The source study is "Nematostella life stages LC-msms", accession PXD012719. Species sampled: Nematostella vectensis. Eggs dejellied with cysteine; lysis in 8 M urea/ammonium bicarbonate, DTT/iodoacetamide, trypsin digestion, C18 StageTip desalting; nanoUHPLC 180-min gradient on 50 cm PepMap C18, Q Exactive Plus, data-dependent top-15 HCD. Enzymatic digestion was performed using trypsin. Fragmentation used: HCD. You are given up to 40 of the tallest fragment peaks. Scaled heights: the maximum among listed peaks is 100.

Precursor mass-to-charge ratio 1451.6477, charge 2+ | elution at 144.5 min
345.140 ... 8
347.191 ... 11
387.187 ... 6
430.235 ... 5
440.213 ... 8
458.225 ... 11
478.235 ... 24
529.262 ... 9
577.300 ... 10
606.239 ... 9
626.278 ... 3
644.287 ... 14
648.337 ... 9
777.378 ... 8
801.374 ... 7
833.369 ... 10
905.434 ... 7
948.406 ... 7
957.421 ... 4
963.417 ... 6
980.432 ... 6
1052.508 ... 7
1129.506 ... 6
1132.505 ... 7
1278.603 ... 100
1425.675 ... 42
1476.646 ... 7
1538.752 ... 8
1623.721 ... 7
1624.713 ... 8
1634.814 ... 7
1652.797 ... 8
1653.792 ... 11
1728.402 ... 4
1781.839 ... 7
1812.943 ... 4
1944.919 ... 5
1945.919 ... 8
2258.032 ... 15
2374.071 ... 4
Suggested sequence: AADSLADPSEYENLFPEFQEAVMAEK picked at isotope +1 - 0.90
Modifications: none; Theoretical neutral mass: 2900.3062 Da; Bonds covered: 17 of 25; Protein: Coatomer subunit beta' (NEMVEDRAFT_v1g239070, A7RL77); Protein's organism: Nematostella vectensis
Ions assigned:
| m/z | ion |
|---|---|
| 345.140 | b4 |
| 347.191 | y3 |
| 387.187 | internal ADSL |
| 440.213 | b5-H2O |
| 458.225 | b5 |
| 478.235 | y4 |
| 529.262 | b6 |
| 577.300 | y5 |
| 606.239 | internal PSEYE |
| 626.278 | b7-H2O |
| 644.287 | b7 |
| 648.337 | y6 |
| 777.378 | y7 |
| 905.434 | y8 |
| 957.421 | b10 |
| 1052.508 | y9 |
| 1129.506 | y19++ |
| 1278.603 | y11 |
| 1425.675 | y12 |
| 1476.646 | b14 |
| 1538.752 | y13 |
| 1623.721 | b15 |
| 1624.713 | b15 iso1 |
| 1652.797 | y14 |
| 1653.792 | y14 iso1 |
| 1781.839 | y15 |
| 1944.919 | y16 |
| 1945.919 | y16 iso1 |
| 2258.032 | y19 |